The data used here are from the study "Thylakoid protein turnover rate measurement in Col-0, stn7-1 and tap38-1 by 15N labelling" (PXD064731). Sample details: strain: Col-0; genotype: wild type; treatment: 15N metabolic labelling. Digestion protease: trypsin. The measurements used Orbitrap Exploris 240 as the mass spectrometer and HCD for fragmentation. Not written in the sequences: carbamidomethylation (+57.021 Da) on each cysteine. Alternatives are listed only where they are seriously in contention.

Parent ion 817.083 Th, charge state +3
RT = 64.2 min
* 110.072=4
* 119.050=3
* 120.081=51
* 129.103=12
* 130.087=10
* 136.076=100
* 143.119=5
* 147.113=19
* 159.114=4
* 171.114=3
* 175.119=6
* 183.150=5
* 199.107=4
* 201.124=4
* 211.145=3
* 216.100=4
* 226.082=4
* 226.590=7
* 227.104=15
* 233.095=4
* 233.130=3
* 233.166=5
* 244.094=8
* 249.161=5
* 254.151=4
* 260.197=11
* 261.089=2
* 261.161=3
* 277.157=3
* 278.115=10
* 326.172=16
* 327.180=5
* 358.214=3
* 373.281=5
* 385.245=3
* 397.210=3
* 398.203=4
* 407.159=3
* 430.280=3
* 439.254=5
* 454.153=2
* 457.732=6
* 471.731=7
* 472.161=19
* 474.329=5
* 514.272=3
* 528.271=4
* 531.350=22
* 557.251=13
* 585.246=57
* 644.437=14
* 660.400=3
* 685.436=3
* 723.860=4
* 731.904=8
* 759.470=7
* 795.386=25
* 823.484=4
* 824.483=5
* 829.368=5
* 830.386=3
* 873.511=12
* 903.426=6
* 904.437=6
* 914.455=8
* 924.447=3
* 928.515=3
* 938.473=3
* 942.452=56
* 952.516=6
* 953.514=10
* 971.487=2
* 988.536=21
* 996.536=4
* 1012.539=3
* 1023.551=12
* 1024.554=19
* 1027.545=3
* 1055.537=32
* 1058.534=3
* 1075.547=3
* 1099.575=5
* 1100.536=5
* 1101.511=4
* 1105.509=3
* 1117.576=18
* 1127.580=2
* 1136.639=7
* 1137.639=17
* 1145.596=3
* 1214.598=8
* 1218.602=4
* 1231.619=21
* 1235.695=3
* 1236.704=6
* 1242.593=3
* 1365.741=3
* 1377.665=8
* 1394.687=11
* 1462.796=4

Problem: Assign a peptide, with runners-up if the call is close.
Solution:
* SCSHIPLFIYNEDNDIGTIIK [0.99]

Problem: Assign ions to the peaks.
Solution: 147.11 (y1), 260.20 (y2), 373.28 (y3), 474.33 (y4), 531.35 (y5), 644.44 (y6), 759.47 (y7), 873.51 (y8), 988.54 (y9), 1117.58 (y10), 1231.62 (y11), 1394.69 (y12), 472.16 (b4), 585.25 (b5), 795.39 (b7), 942.45 (b8), 471.73 (b8^2+), 1055.54 (b9), 528.27 (b9^2+), 1218.60 (b10), 129.10 (y1-H2O), 130.09 (y1-NH3), 1099.58 (y10-H2O), 1100.54 (y10-NH3), 1214.60 (y11-NH3), 1377.67 (y12-NH3), 454.15 (b4-H2O), 924.45 (b8-H2O), 557.25 (a5), 914.46 (a8), 1027.55 (a9), 183.15 (int(IP-CO)), 211.15 (int(IP)), 216.10 (int(NE-CO)), 226.08 (int(NE-H2O)), 233.17 (int(LF-CO)), 244.09 (int(NE)), 249.16 (int(IY-CO)), 261.16 (int(LF)), 277.16 (int(IY)), 278.12 (int(YN)), 358.21 (int(PLF)), 385.25 (int(IGTI)), 407.16 (int(YNE)), 110.07 (imm(H)), 120.08 (imm(F)), 136.08 (imm(Y))
Further peaks fit a co-eluting peptide: VAPEVIAEYTVTALR (2+, m/z 816.46): 171.11 (b2), 175.12 (y1), 397.21 (b4), 952.52 (y8), 1023.55 (y9), 1136.64 (y10), 1235.70 (y11)